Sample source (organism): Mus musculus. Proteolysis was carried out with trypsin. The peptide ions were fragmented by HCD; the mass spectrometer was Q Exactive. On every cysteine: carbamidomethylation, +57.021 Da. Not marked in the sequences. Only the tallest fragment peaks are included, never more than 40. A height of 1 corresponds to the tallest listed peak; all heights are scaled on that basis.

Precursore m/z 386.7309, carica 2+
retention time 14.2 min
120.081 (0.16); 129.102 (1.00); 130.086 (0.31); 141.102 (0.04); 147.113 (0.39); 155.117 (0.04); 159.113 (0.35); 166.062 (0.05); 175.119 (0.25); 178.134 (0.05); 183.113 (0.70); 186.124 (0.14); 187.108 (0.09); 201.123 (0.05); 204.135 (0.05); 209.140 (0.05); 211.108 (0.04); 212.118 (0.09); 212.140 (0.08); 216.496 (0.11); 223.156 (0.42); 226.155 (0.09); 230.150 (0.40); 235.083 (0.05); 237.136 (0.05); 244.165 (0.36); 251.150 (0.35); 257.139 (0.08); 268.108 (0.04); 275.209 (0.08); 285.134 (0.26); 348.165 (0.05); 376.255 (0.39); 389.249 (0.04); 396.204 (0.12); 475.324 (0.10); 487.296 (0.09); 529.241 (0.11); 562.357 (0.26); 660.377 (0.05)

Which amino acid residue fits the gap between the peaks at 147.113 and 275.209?
The peaks are 128.096 apart, matching lysine (K) with residue mass 128.095.

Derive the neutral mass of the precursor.
That works out to 771.447 Da: (m/z − 1.00728) × 2.

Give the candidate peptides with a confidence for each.
[Gln->pyro-Glu]-QVSVTKK
Probability correct: 0.99

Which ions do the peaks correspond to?
129.102 = y1-H2O, 130.086 = y1-NH3, 147.113 = y1, 183.113 = a2, 211.108 = b2, 275.209 = y2, 376.255 = y3, 475.324 = y4, 562.357 = y5

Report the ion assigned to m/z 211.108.
m/z 211.108 corresponds to b2, i.e. the first 2 residues (QV), charge 1+.

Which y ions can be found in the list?
y1, y2, y3, y4 and y5.